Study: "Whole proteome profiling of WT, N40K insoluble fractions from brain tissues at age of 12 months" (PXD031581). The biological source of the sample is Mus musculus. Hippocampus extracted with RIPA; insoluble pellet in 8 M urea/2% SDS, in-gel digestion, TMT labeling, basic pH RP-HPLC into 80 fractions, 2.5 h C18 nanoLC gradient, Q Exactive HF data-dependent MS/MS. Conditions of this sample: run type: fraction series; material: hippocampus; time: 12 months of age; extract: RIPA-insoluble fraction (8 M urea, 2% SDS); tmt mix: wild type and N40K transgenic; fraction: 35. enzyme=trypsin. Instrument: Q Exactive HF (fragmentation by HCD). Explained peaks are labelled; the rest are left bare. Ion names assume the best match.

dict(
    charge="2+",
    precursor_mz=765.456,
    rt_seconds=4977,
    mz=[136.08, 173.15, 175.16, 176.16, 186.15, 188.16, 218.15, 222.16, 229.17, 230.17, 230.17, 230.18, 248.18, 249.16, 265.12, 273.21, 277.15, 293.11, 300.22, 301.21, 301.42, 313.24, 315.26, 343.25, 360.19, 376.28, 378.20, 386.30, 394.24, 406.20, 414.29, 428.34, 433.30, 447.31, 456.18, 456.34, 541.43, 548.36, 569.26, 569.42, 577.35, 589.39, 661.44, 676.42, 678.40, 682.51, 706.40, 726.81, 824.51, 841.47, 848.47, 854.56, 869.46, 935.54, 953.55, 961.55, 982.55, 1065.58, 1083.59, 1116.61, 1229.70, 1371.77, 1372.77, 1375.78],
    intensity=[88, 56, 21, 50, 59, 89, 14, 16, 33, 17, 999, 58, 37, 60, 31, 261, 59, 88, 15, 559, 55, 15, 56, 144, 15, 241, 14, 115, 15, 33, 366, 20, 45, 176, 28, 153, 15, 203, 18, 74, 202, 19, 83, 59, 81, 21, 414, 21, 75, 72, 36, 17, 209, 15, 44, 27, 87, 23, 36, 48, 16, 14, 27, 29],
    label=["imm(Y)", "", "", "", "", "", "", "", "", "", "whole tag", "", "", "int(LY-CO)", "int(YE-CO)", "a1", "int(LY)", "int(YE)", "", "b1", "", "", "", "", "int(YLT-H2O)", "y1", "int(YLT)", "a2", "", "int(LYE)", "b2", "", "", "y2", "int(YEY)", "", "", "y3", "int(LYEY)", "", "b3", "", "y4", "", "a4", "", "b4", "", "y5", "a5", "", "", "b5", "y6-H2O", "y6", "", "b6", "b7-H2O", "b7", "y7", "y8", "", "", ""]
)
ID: (+229.16)-ALYEYLTAK(+229.16) [99%]
PTMs: a TMT 6/10/11-plex tag on the N-terminus and a TMT 6/10/11-plex tag on K9 | Elemental formula: C67[13C]8H118N12[15N]2O19 | Matched intensity: 78% | Bonds covered: 8 of 8 | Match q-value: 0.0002 | Protein match: Leucine-rich PPR motif-containing protein, mitochondrial (Lrpprc, Q6PB66) | Location: 1337-1345 | Organism: Mus musculus | Neutral mass: 1528.897 Da